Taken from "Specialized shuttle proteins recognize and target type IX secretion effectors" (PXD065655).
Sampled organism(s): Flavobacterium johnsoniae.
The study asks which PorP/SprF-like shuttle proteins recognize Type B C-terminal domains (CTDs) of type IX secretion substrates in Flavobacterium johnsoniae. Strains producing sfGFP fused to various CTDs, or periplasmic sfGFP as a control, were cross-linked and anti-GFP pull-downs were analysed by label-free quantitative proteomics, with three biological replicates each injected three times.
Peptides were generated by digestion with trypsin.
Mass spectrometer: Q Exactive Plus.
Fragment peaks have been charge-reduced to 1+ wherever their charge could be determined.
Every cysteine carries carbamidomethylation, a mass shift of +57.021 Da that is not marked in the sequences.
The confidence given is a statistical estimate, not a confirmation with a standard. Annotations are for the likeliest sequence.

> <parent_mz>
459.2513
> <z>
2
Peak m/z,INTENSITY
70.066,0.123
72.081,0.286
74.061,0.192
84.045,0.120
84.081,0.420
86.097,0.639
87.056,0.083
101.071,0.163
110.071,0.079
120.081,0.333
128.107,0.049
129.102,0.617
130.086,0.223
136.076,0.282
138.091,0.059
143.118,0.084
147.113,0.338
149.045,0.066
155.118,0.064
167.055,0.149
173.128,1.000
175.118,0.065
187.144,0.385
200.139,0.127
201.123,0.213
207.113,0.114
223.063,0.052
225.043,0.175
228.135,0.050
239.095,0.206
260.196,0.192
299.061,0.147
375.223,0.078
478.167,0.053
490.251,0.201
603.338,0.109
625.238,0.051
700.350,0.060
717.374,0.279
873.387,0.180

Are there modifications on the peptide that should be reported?
Yes (deamidation on N5).

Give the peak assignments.
147.113 -> y1, 260.196 -> y2, 375.223 -> y3, 490.251 -> y4, 603.338 -> y5, 717.374 -> y6, 201.123 -> b2, 129.102 -> y1-18, 130.086 -> y1-17, 700.350 -> y6-17, 74.061 -> a1, 173.128 -> a2, 200.139 -> NL-28 internal, 228.135 -> NL internal, 72.081 -> immonium V, 84.081 -> immonium K-17, 86.097 -> immonium L/I, 87.056 -> immonium N

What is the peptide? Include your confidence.
#1 TVNLN(deam)DLK [99%]

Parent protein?
Large ribosomal subunit protein uL13 (rplM, A0A1M5GAA6), residues 144 to 151.

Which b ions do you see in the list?
b2.